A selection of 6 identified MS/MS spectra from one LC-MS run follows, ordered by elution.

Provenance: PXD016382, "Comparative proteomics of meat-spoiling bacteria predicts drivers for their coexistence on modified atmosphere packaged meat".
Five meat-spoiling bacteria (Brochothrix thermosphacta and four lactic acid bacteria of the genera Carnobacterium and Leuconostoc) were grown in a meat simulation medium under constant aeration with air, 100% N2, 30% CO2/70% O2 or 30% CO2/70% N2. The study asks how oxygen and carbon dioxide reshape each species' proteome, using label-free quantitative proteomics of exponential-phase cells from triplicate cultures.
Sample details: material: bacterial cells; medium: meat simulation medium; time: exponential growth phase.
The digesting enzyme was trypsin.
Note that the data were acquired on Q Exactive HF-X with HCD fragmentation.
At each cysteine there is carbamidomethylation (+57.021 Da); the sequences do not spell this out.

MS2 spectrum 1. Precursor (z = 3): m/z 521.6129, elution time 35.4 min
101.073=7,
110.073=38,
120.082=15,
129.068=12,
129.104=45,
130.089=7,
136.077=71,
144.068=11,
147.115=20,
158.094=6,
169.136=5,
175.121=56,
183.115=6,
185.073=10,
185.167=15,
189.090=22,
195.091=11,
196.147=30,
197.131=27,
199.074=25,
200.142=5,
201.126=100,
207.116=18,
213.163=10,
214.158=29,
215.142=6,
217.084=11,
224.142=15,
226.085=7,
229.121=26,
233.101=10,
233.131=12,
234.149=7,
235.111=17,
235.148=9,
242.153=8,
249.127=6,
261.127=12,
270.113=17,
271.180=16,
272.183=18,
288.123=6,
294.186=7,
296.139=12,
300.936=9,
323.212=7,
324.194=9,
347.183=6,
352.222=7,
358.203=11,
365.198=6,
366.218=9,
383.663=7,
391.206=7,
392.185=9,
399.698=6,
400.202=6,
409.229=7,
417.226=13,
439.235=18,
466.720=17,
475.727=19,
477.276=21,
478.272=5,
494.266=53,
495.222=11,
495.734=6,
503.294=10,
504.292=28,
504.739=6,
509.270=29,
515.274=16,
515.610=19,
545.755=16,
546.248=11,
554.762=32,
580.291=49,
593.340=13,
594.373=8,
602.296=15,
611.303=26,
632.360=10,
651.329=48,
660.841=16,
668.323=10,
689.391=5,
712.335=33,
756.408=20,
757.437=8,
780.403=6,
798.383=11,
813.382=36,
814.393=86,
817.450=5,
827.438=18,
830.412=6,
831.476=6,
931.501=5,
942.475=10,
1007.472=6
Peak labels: 101.07 (a1), 110.07 (immonium H), 136.08 (immonium Y), 158.09 (y1-NH3), 175.12 (y1), 214.16 (a2), 224.14 (b2-H2O), 242.15 (b2), 296.14 (internal TGH), 323.21 (b3-H2O), 324.19 (b3-NH3), 366.22 (b7-H2O²⁺), 439.24 (y3), 466.72 (y8-H2O²⁺), 475.73 (y8²⁺), 515.27 (p-H2O³⁺), 515.61 (p-H2O³⁺ 13C), 545.76 (y10-H2O²⁺), 546.25 (y10-NH3²⁺), 554.76 (y10²⁺), 594.37 (b6-H2O), 602.30 (y11-H2O²⁺), 611.30 (y11²⁺), 660.84 (y12²⁺), 712.34 (y6), 813.38 (y7), 814.39 (y7 13C), 1007.47 (y9)
ID: QIVLTGHTGTDTYR isolated at M+1
Estimated probability: 0.99
Competing matches: none in contention
Residues the ladder does not order: Q1-I2, G9-D11, T12-Y13

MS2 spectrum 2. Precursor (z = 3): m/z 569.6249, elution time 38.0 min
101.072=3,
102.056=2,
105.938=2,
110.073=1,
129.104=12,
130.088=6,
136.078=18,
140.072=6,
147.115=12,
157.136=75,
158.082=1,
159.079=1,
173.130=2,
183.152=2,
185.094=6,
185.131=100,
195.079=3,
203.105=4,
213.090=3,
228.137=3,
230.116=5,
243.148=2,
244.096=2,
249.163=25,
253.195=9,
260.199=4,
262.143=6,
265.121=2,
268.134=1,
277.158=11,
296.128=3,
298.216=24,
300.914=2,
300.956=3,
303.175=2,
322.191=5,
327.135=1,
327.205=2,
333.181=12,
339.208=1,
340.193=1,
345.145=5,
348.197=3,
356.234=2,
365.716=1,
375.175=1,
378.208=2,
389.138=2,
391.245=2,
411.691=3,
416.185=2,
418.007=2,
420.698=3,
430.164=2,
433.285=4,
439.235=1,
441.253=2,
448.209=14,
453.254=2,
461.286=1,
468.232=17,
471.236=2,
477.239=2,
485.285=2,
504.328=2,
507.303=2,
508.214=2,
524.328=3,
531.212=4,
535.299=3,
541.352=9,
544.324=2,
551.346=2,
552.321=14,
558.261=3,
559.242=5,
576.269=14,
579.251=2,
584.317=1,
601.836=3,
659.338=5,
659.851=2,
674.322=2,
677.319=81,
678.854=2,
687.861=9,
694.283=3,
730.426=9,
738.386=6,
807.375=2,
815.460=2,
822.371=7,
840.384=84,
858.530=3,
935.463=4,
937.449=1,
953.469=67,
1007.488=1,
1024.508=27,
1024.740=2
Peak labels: 101.07 (immonium Q), 102.06 (a1), 129.10 (y1-H2O), 130.09 (y1-NH3), 147.12 (y1), 203.11 (a2), 213.09 (b2-H2O), 260.20 (y2), 365.72 (y6²⁺), 391.25 (y3), 485.29 (y8-NH3²⁺), 504.33 (y4), 544.32 (y9²⁺), 601.84 (y10²⁺), 659.34 (y11²⁺), 678.85 (y12-H2O²⁺), 687.86 (y12²⁺), 730.43 (y6), 738.39 (y13²⁺), 858.53 (y7)
ID: ETTGDDTQKPELMIK isolated at M+1
Estimated probability: 0.90
Competing matches: none in contention
Residues the ladder does not order: E1-T2, T7-Q8, P10-E11

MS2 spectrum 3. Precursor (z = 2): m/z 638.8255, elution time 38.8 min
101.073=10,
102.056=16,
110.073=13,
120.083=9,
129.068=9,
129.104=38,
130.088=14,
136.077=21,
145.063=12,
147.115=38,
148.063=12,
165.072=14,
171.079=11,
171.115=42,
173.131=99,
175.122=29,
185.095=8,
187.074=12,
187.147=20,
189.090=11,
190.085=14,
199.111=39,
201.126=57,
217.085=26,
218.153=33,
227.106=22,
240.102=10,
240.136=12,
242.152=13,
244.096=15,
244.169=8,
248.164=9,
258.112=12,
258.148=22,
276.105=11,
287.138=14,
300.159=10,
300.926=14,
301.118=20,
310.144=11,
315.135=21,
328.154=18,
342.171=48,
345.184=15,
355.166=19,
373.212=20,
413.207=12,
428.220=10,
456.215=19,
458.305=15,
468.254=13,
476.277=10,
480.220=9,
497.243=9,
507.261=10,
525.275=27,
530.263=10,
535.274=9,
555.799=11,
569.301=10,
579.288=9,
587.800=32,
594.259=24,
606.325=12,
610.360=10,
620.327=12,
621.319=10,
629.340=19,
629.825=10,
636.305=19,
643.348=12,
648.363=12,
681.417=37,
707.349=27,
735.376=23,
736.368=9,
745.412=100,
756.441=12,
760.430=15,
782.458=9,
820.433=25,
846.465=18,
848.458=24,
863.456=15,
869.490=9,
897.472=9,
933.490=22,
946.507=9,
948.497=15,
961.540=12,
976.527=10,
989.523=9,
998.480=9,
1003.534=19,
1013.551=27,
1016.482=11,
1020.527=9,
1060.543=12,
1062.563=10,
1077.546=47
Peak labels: 101.07 (immonium Q), 102.06 (immonium E), 129.10 (y1-H2O), 130.09 (y1-NH3), 147.12 (y1), 171.12 (a2), 199.11 (b2), 201.13 (y2-NH3), 218.15 (y2), 300.16 (a3), 310.14 (b3-H2O), 328.15 (b3), 355.17 (internal PEQ), 428.22 (a4), 456.22 (b4), 468.25 (internal PEQL), 480.22 (y4), 530.26 (y9-H2O²⁺), 555.80 (y10-CH4SO²⁺), 569.30 (b5), 579.29 (y10-NH3²⁺), 587.80 (y10²⁺), 594.26 (y5), 606.33 (p-CH4SO²⁺), 643.35 (y6-CH4SO), 707.35 (y6), 756.44 (y7-CH4SO), 820.43 (y7), 948.50 (y8), 1077.55 (y9)
ID: TPEQLLNM(+15.99)DAK isolated at M+1
Estimated probability: 0.99
Competing matches: none in contention
Residues the ladder does not order: M8-D9

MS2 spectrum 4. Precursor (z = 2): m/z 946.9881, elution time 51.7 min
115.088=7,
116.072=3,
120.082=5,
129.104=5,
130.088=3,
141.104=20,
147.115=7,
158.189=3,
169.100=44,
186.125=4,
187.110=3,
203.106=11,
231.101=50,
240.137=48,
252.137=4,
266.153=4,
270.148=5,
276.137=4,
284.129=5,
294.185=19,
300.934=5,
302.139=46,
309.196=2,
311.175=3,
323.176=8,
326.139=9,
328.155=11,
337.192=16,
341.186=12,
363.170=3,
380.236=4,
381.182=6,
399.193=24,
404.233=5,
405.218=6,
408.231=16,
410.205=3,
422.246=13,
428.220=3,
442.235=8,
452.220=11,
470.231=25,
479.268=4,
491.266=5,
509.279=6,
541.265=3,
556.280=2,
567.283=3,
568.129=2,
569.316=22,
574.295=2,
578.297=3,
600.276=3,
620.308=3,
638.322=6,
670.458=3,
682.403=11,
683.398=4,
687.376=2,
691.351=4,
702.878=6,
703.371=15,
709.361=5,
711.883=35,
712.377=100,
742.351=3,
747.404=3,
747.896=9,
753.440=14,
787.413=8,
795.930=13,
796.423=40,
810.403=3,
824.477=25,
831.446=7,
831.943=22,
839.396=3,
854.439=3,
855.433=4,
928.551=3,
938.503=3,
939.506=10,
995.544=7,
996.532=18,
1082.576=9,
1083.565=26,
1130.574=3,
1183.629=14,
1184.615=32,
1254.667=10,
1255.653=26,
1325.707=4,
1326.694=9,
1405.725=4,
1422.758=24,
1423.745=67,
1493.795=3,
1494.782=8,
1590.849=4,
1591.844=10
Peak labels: 120.08 (immonium F), 129.10 (y1-H2O), 130.09 (y1-NH3), 141.10 (internal AP-CO), 147.12 (y1), 169.10 (internal AP), 203.11 (a2), 231.10 (b2), 240.14 (internal APA), 266.15 (internal PAP), 276.14 (internal FQ), 284.13 (b3-H2O), 294.19 (y2), 302.14 (b3), 311.18 (internal APAA), 337.19 (internal APAP), 341.19 (internal PAAT), 381.18 (b4-H2O), 399.19 (b4), 404.23 (y3-H2O), 405.22 (y3-NH3), 408.23 (internal PAPAA), 422.25 (y3), 428.22 (internal PAATS), 442.24 (a5), 452.22 (b5-H2O), 470.23 (b5), 509.28 (internal PAPAAT), 567.28 (b6), 569.32 (y4), 620.31 (b7-H2O), 638.32 (b7), 682.40 (y5), 691.35 (b8-H2O), 703.37 (y14-H2O²⁺), 709.36 (b8), 712.38 (y14²⁺), 747.90 (y15²⁺), 753.44 (y6), 787.41 (y16-H2O²⁺), 796.42 (y16²⁺), 810.40 (b9), 824.48 (y7), 831.94 (y17²⁺), 939.51 (y8), 996.53 (y9), 1083.57 (y10), 1184.62 (y11), 1255.65 (y12), 1326.69 (y13), 1405.73 (y14-H2O), 1423.75 (y14), 1494.78 (y15), 1591.84 (y16)
ID: TEAPAPAATSGN(+0.98)AALFQFK
Estimated probability: 0.99
Competing matches: none in contention
Residues the ladder does not order: T1-E2

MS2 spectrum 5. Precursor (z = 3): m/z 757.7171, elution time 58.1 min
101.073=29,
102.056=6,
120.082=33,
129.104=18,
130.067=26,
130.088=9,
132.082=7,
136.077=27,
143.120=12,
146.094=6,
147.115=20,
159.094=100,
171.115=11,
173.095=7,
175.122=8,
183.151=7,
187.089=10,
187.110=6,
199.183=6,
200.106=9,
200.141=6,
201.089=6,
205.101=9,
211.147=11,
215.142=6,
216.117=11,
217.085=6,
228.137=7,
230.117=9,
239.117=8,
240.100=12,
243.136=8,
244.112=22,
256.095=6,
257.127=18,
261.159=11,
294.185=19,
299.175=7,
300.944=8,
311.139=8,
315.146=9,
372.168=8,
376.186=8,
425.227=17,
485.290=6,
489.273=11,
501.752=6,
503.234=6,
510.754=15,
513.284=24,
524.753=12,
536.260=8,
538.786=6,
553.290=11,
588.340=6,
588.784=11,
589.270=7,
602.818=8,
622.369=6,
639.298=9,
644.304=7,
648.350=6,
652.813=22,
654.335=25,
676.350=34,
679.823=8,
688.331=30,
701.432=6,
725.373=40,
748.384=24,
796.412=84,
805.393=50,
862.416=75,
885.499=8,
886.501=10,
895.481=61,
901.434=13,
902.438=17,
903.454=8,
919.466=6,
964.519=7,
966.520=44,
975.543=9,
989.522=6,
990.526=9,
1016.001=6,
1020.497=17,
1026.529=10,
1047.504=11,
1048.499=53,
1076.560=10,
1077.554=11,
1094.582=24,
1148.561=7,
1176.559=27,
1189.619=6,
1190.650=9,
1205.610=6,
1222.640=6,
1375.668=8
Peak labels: 101.07 (immonium Q), 102.06 (immonium E), 120.08 (immonium F), 129.10 (y1-H2O), 130.09 (y1-NH3), 136.08 (immonium Y), 143.12 (internal AV-CO), 147.12 (y1), 159.09 (immonium W), 171.12 (internal AV), 173.10 (internal AT), 200.11 (internal QA), 200.14 (internal NL-CO), 216.12 (internal GW-CO), 228.14 (internal NL), 230.12 (internal TQ), 244.11 (internal GW), 257.13 (internal QQ), 294.19 (y2), 299.18 (internal QAV), 315.15 (internal WQ), 372.17 (internal GWQ), 425.23 (y3), 485.29 (a4), 513.28 (b4), 524.75 (b8²⁺), 536.26 (y4-NH3), 538.79 (y10-H2O²⁺), 553.29 (y4), 588.78 (b9²⁺), 602.82 (y11-H2O²⁺), 644.30 (b10-NH3²⁺), 648.35 (a5), 652.81 (b10²⁺), 654.34 (y5), 676.35 (b5), 679.82 (b11-NH3²⁺), 688.33 (b11²⁺), 725.37 (y6), 796.41 (y7), 805.39 (b6), 862.42 (b7), 895.48 (y8), 966.52 (y9), 1020.50 (a8), 1048.50 (b8), 1076.56 (y10-H2O), 1077.55 (y10-NH3), 1094.58 (y10), 1148.56 (a9), 1176.56 (b9), 1205.61 (y11-NH3), 1222.64 (y11), 1375.67 (b11)
ID: RENLYEGWQQAVAATQMFK isolated at M+1
Estimated probability: 0.99
Competing matches: none in contention
Residues the ladder does not order: R1-L4

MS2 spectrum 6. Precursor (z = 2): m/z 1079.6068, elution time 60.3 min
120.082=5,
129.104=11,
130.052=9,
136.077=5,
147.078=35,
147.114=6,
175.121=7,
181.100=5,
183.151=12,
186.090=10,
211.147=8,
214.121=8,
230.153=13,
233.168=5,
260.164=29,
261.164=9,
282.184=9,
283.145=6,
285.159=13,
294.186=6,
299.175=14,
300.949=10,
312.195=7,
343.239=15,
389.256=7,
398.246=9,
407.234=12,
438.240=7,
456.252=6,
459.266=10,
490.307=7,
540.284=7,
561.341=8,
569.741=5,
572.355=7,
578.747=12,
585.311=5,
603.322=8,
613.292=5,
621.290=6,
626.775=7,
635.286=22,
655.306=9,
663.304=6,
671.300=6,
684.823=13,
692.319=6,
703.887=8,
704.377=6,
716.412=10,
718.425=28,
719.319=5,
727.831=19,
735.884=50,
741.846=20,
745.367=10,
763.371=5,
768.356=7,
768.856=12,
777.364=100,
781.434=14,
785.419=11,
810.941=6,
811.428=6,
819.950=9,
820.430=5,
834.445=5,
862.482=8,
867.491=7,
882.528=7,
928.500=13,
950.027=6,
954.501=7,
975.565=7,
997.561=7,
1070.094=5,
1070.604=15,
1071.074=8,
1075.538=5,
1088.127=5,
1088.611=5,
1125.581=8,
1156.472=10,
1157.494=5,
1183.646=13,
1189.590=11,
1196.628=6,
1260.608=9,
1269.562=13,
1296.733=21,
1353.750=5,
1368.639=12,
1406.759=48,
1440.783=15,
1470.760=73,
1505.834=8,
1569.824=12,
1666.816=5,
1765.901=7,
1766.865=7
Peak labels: 120.08 (immonium F), 130.05 (y1-NH3), 147.08 (y1), 230.15 (b2), 260.16 (y2), 282.18 (internal IPA), 283.15 (internal PAN), 294.19 (internal PTL-H2O), 312.20 (internal PTL), 343.24 (b3), 407.23 (y3), 459.27 (internal PTLF), 540.28 (internal PANSAV), 572.36 (internal PTLFL), 718.43 (y6), 810.94 (b17-H2O²⁺), 811.43 (b17-NH3²⁺), 819.95 (b17²⁺), 862.48 (y8), 867.49 (b18-H2O²⁺), 950.03 (b19²⁺), 975.57 (y9), 997.56 (b20-H2O²⁺), 1070.60 (p-H2O²⁺), 1183.65 (b12), 1296.73 (b13), 1353.75 (b14), 1440.78 (b15)
ID: TKIPANSAVDSVIGSPTLFLQ
Estimated probability: 0.99
Competing matches: none in contention
Residues the ladder does not order: T1-K2, P4-V12, P16-T17